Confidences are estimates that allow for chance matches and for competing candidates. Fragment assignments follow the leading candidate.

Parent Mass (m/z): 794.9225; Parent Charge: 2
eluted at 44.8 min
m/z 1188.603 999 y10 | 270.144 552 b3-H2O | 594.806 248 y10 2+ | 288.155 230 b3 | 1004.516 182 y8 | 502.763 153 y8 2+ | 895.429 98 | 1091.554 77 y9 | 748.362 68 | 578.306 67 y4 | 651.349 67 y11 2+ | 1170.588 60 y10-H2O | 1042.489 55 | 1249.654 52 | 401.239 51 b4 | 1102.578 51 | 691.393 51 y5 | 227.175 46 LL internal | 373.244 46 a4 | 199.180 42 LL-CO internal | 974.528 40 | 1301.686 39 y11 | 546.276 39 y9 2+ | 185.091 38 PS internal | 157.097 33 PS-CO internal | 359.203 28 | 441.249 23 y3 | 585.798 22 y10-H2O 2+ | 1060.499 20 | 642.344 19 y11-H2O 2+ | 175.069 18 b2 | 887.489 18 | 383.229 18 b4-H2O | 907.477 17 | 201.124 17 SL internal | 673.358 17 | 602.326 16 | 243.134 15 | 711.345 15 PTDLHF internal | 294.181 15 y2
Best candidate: SSLLPSPTDLHFFK
How sure: 0.99
Competing matches: -
Modified residues: none; Calculated mass: 1587.8297 Da; Precursor neutral mass: 1587.830 Da; Stretches of unproven order: P7-D9, F13-K14

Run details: Species sampled: Arabidopsis thaliana. The sample: material: cell suspension culture; extract: GSrhino affinity purification, on-bead digest. Peptides were generated by digestion with trypsin. MS used: Q Exactive.